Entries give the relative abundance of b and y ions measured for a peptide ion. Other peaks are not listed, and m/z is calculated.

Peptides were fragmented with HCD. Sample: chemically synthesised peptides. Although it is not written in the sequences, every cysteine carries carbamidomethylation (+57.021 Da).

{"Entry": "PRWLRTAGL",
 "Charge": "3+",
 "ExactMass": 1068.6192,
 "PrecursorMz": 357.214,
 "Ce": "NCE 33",
 "productMz": [127.584, 132.102, 189.123, 254.161, 355.216, 361.208, 405.740, 440.240, 441.259, 469.770, 486.791, 517.309, 553.325, 630.393],
 "rel_int": [20, 420, 130, 200, 420, 30, 310, 80, 260, 1000, 20, 60, 120, 20],
 "assignment": ["b2^2+", "y1", "y2", "b2", "b5^2+", "y4", "b6^2+", "b3", "b7^2+", "b8^2+", "y8^2+", "y5", "b4", "y6"]}

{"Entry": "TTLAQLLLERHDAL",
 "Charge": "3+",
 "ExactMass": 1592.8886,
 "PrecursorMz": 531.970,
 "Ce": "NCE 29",
 "productMz": [132.102, 203.103, 203.139, 316.187, 387.224, 427.230, 455.225, 483.772, 540.314, 604.343, 611.326, 639.862, 696.404, 740.369, 746.928, 853.453, 966.537, 1079.621, 1207.679],
 "rel_int": [30, 360, 20, 20, 10, 30, 30, 30, 70, 190, 60, 690, 1000, 110, 190, 170, 130, 70, 10],
 "assignment": ["y1", "b2", "y2", "b3", "b4", "y7^2+", "y4", "y8^2+", "y9^2+", "y10^2+", "y5", "y11^2+", "y12^2+", "y6", "y13^2+", "y7", "y8", "y9", "y10"]}

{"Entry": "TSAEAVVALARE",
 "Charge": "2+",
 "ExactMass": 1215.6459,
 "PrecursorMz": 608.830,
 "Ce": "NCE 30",
 "productMz": [189.087, 260.124, 375.199, 389.167, 460.204, 488.283, 559.272, 658.388, 757.457, 828.494, 957.536, 1028.573],
 "rel_int": [130, 90, 50, 140, 150, 30, 140, 1000, 580, 560, 240, 220],
 "assignment": ["b2", "b3", "y3", "b4", "b5", "y4", "b6", "y6", "y7", "y8", "y9", "y10"]}

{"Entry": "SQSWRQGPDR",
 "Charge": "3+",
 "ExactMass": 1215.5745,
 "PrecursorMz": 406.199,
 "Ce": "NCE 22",
 "productMz": [175.119, 216.098, 303.130, 364.694, 387.199, 444.220, 457.733, 501.249, 565.279],
 "rel_int": [20, 140, 10, 30, 20, 20, 100, 1000, 30],
 "assignment": ["y1", "b2", "b3", "y6^2+", "y3", "y4", "y7^2+", "y8^2+", "y9^2+"]}